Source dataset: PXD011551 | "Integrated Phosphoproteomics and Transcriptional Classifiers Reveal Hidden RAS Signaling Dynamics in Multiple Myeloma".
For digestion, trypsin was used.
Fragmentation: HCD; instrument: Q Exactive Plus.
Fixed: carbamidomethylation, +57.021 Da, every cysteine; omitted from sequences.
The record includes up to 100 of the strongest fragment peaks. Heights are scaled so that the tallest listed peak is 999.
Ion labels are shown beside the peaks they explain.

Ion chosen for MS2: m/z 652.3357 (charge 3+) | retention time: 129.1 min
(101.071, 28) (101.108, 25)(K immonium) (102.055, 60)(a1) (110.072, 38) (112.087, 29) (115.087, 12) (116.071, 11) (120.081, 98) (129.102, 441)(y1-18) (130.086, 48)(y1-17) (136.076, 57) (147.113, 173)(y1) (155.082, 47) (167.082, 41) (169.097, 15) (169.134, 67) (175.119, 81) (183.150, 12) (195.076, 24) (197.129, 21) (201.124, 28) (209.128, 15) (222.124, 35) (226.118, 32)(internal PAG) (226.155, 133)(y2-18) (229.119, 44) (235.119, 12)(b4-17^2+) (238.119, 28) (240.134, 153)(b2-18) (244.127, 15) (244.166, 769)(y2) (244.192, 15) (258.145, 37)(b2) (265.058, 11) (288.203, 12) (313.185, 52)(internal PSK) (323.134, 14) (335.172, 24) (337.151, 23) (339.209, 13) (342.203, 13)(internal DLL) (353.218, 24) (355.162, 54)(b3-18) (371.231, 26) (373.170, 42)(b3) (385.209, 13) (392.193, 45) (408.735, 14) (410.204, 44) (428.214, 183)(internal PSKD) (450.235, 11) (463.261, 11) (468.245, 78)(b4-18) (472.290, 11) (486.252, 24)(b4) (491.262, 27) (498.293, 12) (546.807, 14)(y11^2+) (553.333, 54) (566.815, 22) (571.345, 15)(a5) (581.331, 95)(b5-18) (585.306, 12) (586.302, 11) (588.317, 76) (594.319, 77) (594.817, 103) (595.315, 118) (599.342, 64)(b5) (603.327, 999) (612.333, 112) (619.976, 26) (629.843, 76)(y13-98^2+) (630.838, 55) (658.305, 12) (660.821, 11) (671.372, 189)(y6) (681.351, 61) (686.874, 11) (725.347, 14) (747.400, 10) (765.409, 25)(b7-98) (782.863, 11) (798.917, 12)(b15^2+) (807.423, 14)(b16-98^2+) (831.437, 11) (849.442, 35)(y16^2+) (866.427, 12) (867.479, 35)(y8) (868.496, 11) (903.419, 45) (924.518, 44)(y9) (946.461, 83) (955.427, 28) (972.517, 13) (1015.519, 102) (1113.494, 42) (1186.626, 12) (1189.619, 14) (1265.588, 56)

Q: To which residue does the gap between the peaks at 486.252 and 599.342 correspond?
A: Peak-to-peak difference 113.090; matches leucine or isoleucine (L/I), residue mass 113.084.

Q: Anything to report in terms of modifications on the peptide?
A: Yes. Reportable: phosphorylation on S7.

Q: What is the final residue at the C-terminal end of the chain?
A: Lysine (K)

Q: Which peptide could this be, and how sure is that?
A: EKDLLPS(ph)PAGPVPSKDPK (confidence 99%)

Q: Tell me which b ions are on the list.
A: b2, b3, b4, b5 and b15.

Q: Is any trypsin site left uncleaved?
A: Missed after K2 and K15; count 2.